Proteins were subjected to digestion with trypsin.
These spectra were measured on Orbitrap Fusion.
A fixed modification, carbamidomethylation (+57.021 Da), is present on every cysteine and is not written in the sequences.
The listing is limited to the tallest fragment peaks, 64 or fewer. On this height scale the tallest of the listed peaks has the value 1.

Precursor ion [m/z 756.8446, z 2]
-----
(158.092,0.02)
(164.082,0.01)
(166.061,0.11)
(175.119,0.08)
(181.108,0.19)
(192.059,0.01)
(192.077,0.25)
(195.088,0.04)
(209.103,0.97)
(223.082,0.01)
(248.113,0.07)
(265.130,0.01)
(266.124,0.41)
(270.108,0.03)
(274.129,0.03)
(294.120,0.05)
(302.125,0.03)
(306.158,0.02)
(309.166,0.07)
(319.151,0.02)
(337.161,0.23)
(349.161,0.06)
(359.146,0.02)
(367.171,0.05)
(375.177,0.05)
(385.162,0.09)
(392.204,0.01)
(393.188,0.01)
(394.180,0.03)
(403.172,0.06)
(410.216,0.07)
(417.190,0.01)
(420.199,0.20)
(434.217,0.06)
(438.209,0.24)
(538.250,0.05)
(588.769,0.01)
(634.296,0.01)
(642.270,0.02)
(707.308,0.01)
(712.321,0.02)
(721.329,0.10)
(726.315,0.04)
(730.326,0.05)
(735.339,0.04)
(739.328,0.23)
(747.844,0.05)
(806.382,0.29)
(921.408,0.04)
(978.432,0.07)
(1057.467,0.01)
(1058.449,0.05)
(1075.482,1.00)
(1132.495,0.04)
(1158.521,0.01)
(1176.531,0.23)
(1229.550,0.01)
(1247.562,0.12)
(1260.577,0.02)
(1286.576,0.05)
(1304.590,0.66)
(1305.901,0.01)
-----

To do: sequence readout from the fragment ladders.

Precursor neutral mass is 1511.675 Da (m/z 756.8446, charge state 2+).

y series, read from the C-terminus, starting from water plus a proton (19.018):
y1 175.119: +156.101 = R
y2 306.158: +131.039 = M
y3 434.217: +128.059 = Q
y5 634.296: +200.079 = a gap that fits A + E (order open)
y6 735.339: +101.043 = T
y7 806.382: +71.043 = A
y8 921.408: +115.026 = D
y9 978.432: +57.024 = G
y10 1075.482: +97.050 = P
y11 1176.531: +101.049 = T
y12 1247.562: +71.031 = A
y13 1304.590: +57.028 = G
The last y ion falls 208.09 short of MH+, which corresponds to a gap that fits A + H (order open)

b series read N-terminus first; origin at a proton (1.007):
b2 209.103: +208.096 = a gap that fits A + H (order open)
b3 266.124: +57.021 = G
b4 337.161: +71.037 = A
b5 438.209: +101.048 = T
b 707.308: +269.099 = a gap of unknown composition

Putting the steps together: [208.096 Da]GATPGDAT[200.079 Da]QMR. This is not a full sequence.

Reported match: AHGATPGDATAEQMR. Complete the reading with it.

- AH: calculated 208.096, observed 208.096
- AE: calculated 200.080, observed 200.079
The peptide's calculated mass is 1511.679 Da.

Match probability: 99%
Assigned peaks: 158.092 y1-17, 175.119 y1, 181.108 a2, 195.088 int HG, 209.103 b2, 248.113 b3-18, 266.124 b3, 270.108 int PGD, 306.158 y2, 309.166 a4, 319.151 b4-18, 337.161 b4, 367.171 int HGAT, 410.216 a5, 417.190 y3-17, 420.199 b5-18, 434.217 y3, 438.209 b5, 538.250 y10^2, 588.769 y11^2, 634.296 y5, 707.308 b8, 712.321 y14-18^2, 721.329 y14^2, 735.339 y6, 747.844 p-18^2, 806.382 y7, 921.408 y8, 978.432 y9, 1057.467 y10-18, 1058.449 y10-17, 1075.482 y10, 1158.521 y11-18, 1176.531 y11, 1229.550 y12-18, 1247.562 y12, 1286.576 y13-18, 1304.590 y13